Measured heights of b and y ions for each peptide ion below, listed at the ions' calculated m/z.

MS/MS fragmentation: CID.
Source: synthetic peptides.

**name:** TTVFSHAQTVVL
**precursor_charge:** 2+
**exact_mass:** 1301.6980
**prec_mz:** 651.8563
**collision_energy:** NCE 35
MZ, Rel. Int., assignment
231.17, 160, y2
330.24, 10, y3
431.29, 30, y4
487.24, 30, b9^2
536.27, 20, b5
536.77, 539, b10^2
550.81, 20, y10^2
559.34, 20, y5
586.31, 999, b11^2
630.38, 10, y6
854.47, 20, y8
872.43, 90, b8
973.47, 60, b9
1001.54, 20, y9
1072.54, 470, b10
1171.61, 30, b11

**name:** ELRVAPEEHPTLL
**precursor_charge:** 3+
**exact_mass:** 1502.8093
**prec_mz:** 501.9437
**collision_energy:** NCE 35
MZ, Rel. Int., assignment
245.19, 10, y2
285.17, 10, b5^2
355.20, 20, y6^2
398.22, 20, b7^2
443.29, 30, y4
468.25, 80, y8^2
531.27, 10, b9^2
569.34, 30, b5
630.32, 50, b11^2
686.86, 999, b12^2
687.89, 100, y12^2
935.48, 10, y8

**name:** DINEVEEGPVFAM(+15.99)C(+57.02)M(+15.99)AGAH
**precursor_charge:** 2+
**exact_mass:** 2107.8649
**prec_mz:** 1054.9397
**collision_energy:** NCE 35
MZ, Rel. Int., assignment
343.16, 60, b3
355.17, 30, y4
472.20, 150, b4
502.21, 30, y5
571.27, 150, b5
612.25, 20, y11^2
640.76, 20, y12^2
662.24, 120, y6
700.31, 130, b6
705.29, 10, y13^2
769.81, 40, y14^2
809.27, 290, y7
819.34, 70, y15^2
829.36, 290, b7
880.31, 609, y8
883.86, 60, y16^2
886.38, 270, b8
940.88, 70, y17^2
983.43, 30, b9
997.43, 10, y18^2
1027.38, 949, y9
1082.50, 310, b10
1126.45, 30, y10
1223.50, 729, y11
1229.57, 280, b11
1280.52, 999, y12
1300.61, 160, b12
1409.56, 310, y13
1447.64, 70, b13
1538.61, 360, y14
1607.67, 10, b14
1637.68, 60, y15
1754.71, 20, b15
1825.74, 30, b16
1953.80, 20, b18